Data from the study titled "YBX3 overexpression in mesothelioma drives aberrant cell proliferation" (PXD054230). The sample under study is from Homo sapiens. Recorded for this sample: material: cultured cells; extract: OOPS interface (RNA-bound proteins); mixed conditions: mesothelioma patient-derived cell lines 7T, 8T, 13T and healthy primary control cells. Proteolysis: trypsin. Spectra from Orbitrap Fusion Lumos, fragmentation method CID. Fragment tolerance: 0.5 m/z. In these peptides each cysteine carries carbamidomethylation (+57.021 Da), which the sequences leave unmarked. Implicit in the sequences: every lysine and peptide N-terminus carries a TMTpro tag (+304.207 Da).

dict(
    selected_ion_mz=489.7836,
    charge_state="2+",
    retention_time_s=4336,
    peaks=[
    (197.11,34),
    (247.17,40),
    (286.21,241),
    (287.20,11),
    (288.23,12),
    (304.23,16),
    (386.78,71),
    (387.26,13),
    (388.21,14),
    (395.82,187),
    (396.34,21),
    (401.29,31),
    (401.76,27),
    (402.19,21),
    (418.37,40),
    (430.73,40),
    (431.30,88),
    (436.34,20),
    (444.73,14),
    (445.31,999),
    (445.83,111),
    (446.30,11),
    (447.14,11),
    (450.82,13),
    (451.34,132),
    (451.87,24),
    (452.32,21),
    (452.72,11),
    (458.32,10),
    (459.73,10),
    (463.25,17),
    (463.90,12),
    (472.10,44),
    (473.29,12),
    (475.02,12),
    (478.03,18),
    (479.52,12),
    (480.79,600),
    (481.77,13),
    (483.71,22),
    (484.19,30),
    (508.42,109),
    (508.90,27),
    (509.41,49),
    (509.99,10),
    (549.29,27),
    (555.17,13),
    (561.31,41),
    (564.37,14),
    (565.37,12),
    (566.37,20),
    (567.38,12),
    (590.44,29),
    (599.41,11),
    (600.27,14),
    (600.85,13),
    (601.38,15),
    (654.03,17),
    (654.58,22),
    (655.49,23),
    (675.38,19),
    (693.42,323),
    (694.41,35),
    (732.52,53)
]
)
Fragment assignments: 286.21: y3, 561.31: y6, 418.37: b1, 549.29: b2, 693.42: b4, 480.79: prec-H2O++, 694.41: b4 M+1
Candidate: LMGSPVA
Posterior probability: 80%
Could also be: none in contention